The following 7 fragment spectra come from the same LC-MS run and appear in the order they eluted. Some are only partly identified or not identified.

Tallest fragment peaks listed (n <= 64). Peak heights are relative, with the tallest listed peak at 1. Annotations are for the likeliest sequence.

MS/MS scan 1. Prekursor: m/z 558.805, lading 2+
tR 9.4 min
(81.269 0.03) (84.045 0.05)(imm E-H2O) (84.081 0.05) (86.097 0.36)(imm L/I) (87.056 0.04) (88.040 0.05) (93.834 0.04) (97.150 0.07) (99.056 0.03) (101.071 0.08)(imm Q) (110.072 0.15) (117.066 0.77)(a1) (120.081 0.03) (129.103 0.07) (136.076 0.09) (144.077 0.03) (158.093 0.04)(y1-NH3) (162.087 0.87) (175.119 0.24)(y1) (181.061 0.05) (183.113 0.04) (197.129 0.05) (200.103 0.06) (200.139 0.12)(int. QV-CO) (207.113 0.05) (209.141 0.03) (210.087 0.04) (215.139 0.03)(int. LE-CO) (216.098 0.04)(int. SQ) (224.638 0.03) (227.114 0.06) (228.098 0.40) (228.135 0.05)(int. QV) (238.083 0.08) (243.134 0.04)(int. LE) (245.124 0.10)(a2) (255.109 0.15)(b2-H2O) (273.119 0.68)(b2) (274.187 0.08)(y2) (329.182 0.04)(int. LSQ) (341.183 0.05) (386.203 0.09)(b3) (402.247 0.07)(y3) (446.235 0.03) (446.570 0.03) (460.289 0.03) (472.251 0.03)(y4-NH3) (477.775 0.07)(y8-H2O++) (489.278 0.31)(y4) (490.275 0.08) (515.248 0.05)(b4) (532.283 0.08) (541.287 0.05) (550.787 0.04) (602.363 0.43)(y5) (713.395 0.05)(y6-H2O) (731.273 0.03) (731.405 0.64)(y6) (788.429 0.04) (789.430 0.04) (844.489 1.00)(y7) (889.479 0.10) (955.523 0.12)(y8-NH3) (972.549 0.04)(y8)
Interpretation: [+57.0215]-SQLELSQVR
Match confidence: fairly confident

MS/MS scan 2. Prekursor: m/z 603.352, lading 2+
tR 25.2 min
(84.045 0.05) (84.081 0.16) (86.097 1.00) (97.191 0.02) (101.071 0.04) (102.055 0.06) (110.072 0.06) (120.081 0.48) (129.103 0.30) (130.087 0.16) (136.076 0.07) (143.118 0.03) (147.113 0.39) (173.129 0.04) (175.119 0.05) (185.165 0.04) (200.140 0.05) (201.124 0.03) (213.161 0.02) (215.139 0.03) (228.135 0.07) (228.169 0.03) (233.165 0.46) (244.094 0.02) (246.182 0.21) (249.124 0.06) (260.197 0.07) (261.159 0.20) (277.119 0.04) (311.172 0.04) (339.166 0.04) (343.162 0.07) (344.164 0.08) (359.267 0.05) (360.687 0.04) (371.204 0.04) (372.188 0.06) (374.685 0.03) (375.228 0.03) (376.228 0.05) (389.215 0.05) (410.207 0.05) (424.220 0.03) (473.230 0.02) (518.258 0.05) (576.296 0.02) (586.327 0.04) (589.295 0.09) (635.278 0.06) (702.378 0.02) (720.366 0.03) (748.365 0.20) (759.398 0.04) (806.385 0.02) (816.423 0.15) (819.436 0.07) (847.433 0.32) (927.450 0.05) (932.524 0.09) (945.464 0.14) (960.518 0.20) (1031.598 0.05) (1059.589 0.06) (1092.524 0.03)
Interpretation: no confident match

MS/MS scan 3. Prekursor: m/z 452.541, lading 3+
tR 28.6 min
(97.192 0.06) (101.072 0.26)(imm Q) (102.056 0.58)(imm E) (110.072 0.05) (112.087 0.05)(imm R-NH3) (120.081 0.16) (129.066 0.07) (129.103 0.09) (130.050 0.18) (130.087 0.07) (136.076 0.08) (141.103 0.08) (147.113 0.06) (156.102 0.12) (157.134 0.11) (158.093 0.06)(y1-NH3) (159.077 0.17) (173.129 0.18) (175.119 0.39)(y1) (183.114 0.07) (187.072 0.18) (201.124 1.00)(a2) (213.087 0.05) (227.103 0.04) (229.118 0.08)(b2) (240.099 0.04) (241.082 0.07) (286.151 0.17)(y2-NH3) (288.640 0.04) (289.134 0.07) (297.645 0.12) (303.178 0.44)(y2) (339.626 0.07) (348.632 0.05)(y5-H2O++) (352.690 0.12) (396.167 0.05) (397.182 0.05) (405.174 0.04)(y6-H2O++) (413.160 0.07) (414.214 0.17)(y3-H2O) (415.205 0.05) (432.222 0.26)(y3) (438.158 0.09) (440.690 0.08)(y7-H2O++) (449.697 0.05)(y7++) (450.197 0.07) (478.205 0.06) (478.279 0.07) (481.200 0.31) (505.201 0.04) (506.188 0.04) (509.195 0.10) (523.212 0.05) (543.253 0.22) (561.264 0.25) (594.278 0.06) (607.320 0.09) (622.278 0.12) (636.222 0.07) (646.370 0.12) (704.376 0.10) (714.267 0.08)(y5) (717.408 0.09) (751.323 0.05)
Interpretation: DIQTALEEEQR with an aluminium ion in place of three protons (+23.958 Da); the site is not settled
Match confidence: leaning
Close rivals: DIQTALEEEQR, carrying an aluminium ion in place of three protons (+23.958 Da) at an undetermined site (doubtful)
The order of two neighbouring residues is in doubt.

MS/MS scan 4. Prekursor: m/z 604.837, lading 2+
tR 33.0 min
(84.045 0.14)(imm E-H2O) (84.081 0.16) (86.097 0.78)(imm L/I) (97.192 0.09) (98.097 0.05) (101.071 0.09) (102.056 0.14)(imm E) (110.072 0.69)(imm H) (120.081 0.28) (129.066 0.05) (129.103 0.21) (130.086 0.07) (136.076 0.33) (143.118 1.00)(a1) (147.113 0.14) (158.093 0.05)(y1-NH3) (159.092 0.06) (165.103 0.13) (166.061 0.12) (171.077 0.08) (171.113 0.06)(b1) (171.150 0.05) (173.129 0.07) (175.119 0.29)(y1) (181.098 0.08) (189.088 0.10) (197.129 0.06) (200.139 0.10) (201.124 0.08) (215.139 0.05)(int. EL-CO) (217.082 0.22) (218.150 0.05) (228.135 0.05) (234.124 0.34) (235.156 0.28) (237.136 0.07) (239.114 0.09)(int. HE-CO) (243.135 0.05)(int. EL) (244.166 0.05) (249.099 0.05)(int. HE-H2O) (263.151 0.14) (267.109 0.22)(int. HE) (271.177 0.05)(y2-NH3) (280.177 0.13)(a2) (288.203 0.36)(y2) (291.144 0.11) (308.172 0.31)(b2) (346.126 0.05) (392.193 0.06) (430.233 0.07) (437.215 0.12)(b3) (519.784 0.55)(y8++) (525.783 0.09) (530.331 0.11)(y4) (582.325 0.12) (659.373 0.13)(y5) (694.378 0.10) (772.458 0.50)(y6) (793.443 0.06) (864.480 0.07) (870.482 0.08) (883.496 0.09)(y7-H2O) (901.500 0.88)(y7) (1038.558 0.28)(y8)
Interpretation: [+57.0215]-LHELEIELR
Match confidence: fairly confident

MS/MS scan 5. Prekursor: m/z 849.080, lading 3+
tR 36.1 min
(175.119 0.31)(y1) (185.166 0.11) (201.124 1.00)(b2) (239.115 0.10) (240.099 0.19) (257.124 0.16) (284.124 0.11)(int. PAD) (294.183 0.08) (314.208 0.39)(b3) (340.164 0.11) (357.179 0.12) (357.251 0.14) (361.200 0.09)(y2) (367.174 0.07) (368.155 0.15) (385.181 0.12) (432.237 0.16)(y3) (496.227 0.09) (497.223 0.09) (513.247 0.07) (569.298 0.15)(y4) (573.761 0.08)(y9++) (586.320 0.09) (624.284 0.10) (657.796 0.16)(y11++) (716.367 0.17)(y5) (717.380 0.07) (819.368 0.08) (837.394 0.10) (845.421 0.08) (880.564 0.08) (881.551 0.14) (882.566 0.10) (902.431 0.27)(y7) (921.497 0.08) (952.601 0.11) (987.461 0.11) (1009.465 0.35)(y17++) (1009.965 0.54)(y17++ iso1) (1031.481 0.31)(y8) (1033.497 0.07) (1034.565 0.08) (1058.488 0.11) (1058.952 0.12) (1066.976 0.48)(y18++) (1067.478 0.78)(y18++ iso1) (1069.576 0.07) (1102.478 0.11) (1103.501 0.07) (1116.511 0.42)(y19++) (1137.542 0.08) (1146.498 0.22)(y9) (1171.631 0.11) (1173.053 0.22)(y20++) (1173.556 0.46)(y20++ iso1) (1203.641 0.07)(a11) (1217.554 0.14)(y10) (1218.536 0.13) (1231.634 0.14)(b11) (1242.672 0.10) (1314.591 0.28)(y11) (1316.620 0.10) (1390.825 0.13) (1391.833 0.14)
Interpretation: SLLVN[+0.9840]GRPTEYPADEGEFHAWR
Match confidence: fairly confident

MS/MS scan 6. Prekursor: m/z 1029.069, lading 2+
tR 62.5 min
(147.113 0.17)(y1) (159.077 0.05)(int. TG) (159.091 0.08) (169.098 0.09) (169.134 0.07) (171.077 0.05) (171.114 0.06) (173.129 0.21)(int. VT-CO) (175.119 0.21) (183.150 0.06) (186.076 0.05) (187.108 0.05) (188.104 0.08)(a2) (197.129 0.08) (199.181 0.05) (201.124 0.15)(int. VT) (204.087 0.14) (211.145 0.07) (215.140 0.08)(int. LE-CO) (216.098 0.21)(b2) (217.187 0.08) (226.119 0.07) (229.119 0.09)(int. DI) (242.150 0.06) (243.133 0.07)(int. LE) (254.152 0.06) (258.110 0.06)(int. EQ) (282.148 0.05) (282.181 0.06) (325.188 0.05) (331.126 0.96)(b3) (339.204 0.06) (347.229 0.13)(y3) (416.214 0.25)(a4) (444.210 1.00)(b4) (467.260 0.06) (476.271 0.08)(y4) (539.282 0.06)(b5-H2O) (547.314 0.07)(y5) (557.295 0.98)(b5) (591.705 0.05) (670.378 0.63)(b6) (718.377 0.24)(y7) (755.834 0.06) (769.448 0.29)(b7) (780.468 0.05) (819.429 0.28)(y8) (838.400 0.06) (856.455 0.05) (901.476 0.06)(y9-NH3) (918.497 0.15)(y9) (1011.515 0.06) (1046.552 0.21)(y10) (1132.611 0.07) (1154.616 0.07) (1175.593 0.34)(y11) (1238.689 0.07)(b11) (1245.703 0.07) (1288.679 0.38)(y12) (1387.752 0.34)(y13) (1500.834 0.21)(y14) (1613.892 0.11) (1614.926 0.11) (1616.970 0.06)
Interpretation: [+57.0215]-SADILIVLEQVTGNAETVK
Match confidence: leaning

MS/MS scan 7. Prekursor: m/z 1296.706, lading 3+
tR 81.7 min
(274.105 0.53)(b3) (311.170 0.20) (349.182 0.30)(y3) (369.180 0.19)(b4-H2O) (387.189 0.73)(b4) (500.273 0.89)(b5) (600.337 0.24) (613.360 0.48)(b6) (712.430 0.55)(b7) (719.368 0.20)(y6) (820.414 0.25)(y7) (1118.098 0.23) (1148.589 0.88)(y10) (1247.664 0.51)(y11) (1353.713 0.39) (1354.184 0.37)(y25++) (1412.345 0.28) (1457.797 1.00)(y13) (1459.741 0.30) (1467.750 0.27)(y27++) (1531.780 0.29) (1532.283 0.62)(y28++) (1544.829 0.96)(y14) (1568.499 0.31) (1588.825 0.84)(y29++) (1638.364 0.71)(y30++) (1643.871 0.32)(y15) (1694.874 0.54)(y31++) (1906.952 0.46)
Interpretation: SADILIVLEQVTGN[+0.9840]AETVKDFVSPIVSQLTQELSSR
Match confidence: tentative
Close rivals: SADILIVLEQ[+0.9840]VTGNAETVKDFVSPIVSQLTQELSSR (doubtful)
The fragments leave the site open.

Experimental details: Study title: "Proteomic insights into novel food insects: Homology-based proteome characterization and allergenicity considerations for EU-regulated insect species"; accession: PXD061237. Recorded for this sample: material: dried whole insect powder. Protein digestion was performed with trypsin. The mass spectrometer used for acquisition was Q Exactive HF.